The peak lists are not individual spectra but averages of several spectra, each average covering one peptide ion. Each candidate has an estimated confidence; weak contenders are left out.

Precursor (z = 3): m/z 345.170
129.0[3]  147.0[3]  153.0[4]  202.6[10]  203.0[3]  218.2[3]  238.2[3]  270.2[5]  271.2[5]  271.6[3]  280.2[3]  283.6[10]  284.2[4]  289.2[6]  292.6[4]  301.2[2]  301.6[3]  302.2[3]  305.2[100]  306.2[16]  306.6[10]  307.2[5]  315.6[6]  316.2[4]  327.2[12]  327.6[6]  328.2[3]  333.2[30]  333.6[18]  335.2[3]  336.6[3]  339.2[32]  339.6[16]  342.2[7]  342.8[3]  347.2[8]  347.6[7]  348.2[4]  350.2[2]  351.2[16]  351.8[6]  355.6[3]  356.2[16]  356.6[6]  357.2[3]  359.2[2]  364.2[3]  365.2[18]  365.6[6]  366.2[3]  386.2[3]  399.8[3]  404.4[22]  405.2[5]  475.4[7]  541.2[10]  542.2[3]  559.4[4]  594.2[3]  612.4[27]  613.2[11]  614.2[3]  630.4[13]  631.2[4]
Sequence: EHYEAVSAK [very strong]
Modified residues: none; Calculated monoisotopic mass: 1032.4876 Da; Intensity explained: 45%; Backbone bonds with an ion: 4 of 8; Order not shown by the fragments: E1-E4, A8-K9
Ion assignments:
| m/z | ion |
|---|---|
| 305.2 | y3 |
| 339.2 | precursor-H2O^3 |
| 612.4 | b5-H2O |
| 404.4 | y4 |
| 365.2 | b6^2 |
| 356.2 | b6-H2O^2 |
| 630.4 | b5 |
| 202.6 | y4^2 |
| 475.4 | y5 |
| 405.2 | y4 isotope |
| 559.4 | b4 |
| 218.2 | y2 |

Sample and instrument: Organism: Danio rerio. For these spectra the fragmentation method was CID. MS2 resolution: low (0.5 m/z tolerance).